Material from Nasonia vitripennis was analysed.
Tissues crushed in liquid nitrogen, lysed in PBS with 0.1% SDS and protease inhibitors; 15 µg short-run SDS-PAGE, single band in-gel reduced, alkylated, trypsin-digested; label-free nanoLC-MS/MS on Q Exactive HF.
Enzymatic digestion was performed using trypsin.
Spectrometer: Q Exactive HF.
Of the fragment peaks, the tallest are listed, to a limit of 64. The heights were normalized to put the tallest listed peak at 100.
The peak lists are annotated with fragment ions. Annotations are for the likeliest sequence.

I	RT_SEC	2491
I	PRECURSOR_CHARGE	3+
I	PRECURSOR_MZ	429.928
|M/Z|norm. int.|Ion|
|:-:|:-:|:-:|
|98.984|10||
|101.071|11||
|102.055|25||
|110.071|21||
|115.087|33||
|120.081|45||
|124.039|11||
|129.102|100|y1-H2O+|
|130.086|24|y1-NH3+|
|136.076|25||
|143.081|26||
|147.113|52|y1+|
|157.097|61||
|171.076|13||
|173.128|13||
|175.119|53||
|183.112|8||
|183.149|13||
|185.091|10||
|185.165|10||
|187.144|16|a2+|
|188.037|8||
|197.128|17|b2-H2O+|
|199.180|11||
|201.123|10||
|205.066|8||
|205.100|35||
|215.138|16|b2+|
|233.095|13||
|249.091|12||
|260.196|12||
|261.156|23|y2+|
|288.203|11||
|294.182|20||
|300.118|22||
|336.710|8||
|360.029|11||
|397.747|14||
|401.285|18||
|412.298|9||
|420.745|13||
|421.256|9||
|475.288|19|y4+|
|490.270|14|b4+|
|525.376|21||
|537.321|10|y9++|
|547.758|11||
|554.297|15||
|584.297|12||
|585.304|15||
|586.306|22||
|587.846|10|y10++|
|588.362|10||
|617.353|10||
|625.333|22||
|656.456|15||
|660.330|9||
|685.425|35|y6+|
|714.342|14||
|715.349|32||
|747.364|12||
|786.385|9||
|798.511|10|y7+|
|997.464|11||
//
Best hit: ITM[Oxidation]KLPLTINK (99%)
Theoretical neutral mass: 1286.7632 Da
Share of listed intensity explained: 28%
Cleavages seen: 7 of 10
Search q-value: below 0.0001
Organism: Nasonia vitripennis